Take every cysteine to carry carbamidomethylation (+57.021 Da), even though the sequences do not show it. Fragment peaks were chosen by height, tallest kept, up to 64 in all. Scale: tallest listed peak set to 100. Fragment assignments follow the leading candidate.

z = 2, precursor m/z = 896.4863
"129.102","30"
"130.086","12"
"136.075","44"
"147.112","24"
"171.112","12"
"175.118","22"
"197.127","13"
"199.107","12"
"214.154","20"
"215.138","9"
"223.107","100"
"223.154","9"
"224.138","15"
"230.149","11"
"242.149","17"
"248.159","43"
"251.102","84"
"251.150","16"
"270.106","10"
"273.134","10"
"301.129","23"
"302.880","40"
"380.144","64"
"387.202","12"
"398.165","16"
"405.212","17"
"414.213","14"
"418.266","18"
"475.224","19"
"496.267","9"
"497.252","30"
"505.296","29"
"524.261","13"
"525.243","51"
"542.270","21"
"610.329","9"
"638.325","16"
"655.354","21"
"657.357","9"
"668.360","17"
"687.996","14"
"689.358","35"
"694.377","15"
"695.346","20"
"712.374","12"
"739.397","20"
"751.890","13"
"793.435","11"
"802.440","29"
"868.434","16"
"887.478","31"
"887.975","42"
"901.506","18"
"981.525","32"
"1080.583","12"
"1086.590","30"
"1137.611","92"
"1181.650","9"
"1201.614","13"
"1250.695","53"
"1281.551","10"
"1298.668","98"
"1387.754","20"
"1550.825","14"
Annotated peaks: 147.112 is y1 | 248.159 is y2 | 418.266 is y4 | 505.296 is y5 | 668.360 is y6 | 739.397 is y7 | 868.434 is y8 | 981.525 is y9 | 1080.583 is y10 | 1137.611 is y11 | 1250.695 is y12 | 1387.754 is y13 | 694.377 is y13 2+ | 1550.825 is y14 | 242.149 is b2 | 405.212 is b3 | 542.270 is b4 | 655.354 is b5 | 712.374 is b6 | 129.102 is y1-H2O | 130.086 is y1-NH3 | 230.149 is y2-H2O | 224.138 is b2-H2O | 387.202 is b3-H2O | 524.261 is b4-H2O | 525.243 is b4-NH3 | 638.325 is b5-NH3 | 695.346 is b6-NH3 | 793.435 is b7-H2O | 214.154 is a2 | 887.478 is prec-H2O 2+ | 887.975 is prec-NH3 2+ | 171.112 is internal LG | 197.127 is internal LT-H2O | 215.138 is internal LT | 223.107 is internal YS-CO | 223.154 is internal HL-CO | 251.102 is internal YS | 251.150 is internal HL | 273.134 is internal YH-CO | 301.129 is internal YH | 414.213 is internal LYH | 136.075 is imm Y
Possible peptides:
1. QLYHLGVIEAYSGLTK, 0.99
PTMs: none | Monoisotopic mass: 1790.9567 Da | Bonds covered: 13 of 15 | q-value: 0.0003 | Neutral mass: 1790.958 Da | Order taken from the database: Q1-L2, G13-L14

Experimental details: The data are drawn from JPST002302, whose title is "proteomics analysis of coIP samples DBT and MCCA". The sample originates from Mus musculus. Recorded for this sample: treatment: anti-DBT antibody pull-down. Cleaved with trypsin. Recorded with HCD fragmentation (instrument: Q Exactive).